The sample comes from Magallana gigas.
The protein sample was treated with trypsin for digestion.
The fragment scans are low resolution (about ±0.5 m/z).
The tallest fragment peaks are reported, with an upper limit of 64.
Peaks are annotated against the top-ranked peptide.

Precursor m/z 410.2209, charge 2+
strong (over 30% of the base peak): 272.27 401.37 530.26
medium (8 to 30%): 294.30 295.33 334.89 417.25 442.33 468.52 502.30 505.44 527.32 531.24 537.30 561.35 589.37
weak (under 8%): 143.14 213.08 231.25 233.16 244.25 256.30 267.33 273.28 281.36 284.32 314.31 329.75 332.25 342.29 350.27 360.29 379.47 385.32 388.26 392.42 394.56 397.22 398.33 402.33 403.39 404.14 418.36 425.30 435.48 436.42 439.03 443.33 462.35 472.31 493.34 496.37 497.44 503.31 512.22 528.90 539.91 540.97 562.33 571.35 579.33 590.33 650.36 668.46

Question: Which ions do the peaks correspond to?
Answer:
- 272.27: y2 +PR
- 385.32: y3 +L
- 442.33: y4 +G
- 589.37: y5 +F
- 231.25: b2 +ET
- 425.30: y4-17
- 213.08: b2-18
- 360.29: b3-18
- 417.25: b4-18
- 530.26: b5-18
- 401.37: precursor-18^2
- 418.36: b4-18 13C
- 443.33: y4 13C
- 531.24: b5-18 13C
- 590.33: y5 13C

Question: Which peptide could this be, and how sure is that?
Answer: ETFGLPR
Estimated confidence: 95%

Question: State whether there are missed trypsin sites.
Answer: No missed sites.